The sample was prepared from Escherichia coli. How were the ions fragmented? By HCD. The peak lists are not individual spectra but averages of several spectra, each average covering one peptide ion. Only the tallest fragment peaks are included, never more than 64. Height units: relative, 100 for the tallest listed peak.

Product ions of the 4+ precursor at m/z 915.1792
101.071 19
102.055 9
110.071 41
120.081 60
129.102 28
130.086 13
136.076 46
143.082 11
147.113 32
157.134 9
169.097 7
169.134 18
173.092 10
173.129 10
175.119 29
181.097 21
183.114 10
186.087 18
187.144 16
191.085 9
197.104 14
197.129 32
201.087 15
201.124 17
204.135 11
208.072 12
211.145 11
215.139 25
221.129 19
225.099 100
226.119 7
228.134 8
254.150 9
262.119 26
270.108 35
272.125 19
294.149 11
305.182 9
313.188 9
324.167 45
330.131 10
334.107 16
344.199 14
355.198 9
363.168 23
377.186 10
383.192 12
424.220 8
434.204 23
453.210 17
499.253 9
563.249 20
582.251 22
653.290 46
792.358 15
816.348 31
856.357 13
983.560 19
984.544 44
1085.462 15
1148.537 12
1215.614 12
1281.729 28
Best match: SHVEEAYPGDILGLHNHGTIQIGDTFTQGEM[Oxidation]M[Oxidation]K
Confidence in the match: fairly high
PTMs: oxidation on M31 and oxidation on M32; Elemental formula: C157H241N43O54S2; Monoisotopic mass: 3656.6875 Da; Cleavages seen: 10 of 32; Residues whose order the peaks leave open: S1-H2, P8-D10, I11-F26, T27-M31
Fragment matches: y_1 = 147.113 | y_2 = 294.149 | y_7 = 856.357 | b_2 = 225.099 | b_3 = 324.167 | b_4 = 453.210 | b_5 = 582.251 | b_6 = 653.290 | b_7 = 816.348 | b_10 = 1085.462 | y_1-H2O = 129.102 | y_1-NH3 = 130.086 | y_3-CH4SO = 377.186 | y_5-CH4SO = 563.249 | y_7-CH4SO = 792.358 | a_2 = 197.104 | int(PGD) = 270.108 | int(EEA) = 330.131 | int(GEM[Oxidation]) = 334.107 | int(PGDI) = 383.192 | int(FTQG) = 434.204 | immonium Q = 101.071 | immonium E = 102.055 | immonium H = 110.071 | immonium F = 120.081 | immonium Y = 136.076